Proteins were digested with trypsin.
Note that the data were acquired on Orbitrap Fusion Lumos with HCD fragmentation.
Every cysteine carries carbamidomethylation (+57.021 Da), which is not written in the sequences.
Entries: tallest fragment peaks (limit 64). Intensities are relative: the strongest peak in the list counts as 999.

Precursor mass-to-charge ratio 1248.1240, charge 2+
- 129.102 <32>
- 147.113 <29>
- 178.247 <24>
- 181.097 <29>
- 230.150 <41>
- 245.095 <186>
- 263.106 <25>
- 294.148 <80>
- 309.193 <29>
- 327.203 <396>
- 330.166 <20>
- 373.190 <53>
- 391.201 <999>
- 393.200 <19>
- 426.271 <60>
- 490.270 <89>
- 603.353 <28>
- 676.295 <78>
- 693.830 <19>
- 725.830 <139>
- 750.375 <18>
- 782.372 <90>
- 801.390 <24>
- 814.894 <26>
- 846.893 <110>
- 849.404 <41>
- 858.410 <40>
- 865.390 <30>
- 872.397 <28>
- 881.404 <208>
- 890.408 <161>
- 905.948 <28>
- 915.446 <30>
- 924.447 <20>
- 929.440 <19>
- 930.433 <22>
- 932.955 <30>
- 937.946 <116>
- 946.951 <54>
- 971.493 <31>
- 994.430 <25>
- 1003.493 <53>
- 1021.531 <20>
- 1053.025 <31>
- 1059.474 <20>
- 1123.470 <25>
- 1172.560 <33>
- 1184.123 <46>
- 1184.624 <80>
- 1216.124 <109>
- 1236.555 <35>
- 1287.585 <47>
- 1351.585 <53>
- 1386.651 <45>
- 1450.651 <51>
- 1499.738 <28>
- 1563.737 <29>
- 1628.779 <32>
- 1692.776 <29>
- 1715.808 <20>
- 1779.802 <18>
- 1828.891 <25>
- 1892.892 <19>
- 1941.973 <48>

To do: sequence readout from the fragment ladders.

Taking the precursor at m/z 1248.1240 with its charge of 2+, we get a neutral mass of 2494.233 Da.

y series, reading in from the C-terminus, initial value water plus a proton (19.018):
y1 147.113: +128.095 = K
y2 294.148: +147.035 = M(+15.99)
y3 391.201: +97.053 = P
y4 490.270: +99.069 = V
y5 603.353: +113.083 = L/I
Interval from the last y ion to the full peptide (MH+): 1891.89 = a stretch of undetermined residues

From the N-terminus, the b series, with one proton (1.007) as its origin:
b? 865.390: +864.383 = a stretch of undetermined residues
b? 994.430: +129.040 = E
b? 1123.470: +129.040 = E
b? 1236.555: +113.085 = L/I
b? 1351.585: +115.030 = D
b? 1450.651: +99.066 = V
b? 1563.737: +113.086 = L/I
b? 1692.776: +129.039 = E
b? 1779.802: +87.026 = S
b? 1892.892: +113.090 = L/I

Result: <gap 864.383>EELDVLESLLVPM(ox)K, incomplete where a mass is shown. Each L may be isoleucine.

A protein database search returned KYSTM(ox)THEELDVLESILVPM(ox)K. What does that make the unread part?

Gap 864.383 -> KYSTM(ox)TH (864.380)
Peptide mass: 2494.234 Da (calculated).

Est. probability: 99%
Annotated peaks: y1 (147.113) | y2 (294.148) | y3 (391.201) | y4 (490.270) | y5 (603.353) | b7 (865.390) | b8 (994.430) | b9 (1123.470) | b10 (1236.555) | b11 (1351.585) | b11++ (676.295) | b12 (1450.651) | b12++ (725.830) | b13 (1563.737) | b13++ (782.372) | b14 (1692.776) | b14++ (846.893) | b15 (1779.802) | b15++ (890.408) | b16 (1892.892) | b16++ (946.951) | b17++ (1003.493) | b18++ (1053.025) | y1-H2O (129.102) | y2-CH4SO (230.150) | y3-CH4SO (327.203) | y3-H2O (373.190) | y4-CH4SO (426.271) | b7-CH4SO (801.390) | b8-CH4SO (930.433) | b9-CH4SO (1059.474) | b10-CH4SO (1172.560) | b11-CH4SO (1287.585) | b12-CH4SO (1386.651) | b13-CH4SO (1499.738) | b14-CH4SO (1628.779) | b15-CH4SO (1715.808) | b15-H2O++ (881.404) | b16-CH4SO (1828.891) | b16-H2O++ (937.946) | b17-CH4SO (1941.973) | prec-CH4SO++ (1216.124) | internal-PM(ox) (245.095) | internal-LES (330.166)